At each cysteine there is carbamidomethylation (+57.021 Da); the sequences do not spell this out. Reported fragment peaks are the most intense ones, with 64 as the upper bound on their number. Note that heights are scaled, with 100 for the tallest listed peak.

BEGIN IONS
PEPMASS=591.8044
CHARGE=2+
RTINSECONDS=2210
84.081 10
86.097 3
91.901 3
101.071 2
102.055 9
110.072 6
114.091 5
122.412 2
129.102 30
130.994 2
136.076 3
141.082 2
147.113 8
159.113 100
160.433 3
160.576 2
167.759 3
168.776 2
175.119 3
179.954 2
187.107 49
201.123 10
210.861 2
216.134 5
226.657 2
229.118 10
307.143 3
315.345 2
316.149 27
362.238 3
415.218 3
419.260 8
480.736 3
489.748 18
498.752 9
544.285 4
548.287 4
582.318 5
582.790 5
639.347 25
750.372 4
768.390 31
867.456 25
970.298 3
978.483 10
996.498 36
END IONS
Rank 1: SVEVEGYGSKK
ID confidence: 0.99
Alternative assignments: none
Matched intensity: 87% | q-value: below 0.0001
Fragment assignments: 147.113 [y1], 362.238 [y3], 419.260 [y4], 582.318 [y5], 639.347 [y6], 768.390 [y7], 867.456 [y8], 996.498 [y9], 498.752 [y9++], 548.287 [y10++], 187.107 [b2], 316.149 [b3], 415.218 [b4], 129.102 [y1-H2O], 750.372 [y7-H2O], 978.483 [y9-H2O], 489.748 [y9-H2O++], 159.113 [a2], 201.123 [int VE-CO], 216.134 [int SK], 229.118 [int VE], 84.081 [immonium K-NH3], 102.055 [immonium E], 136.076 [immonium Y]

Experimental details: The study's record names Homo sapiens and Mus musculus. The digesting enzyme was trypsin. The experiment used Q Exactive as its mass spectrometer.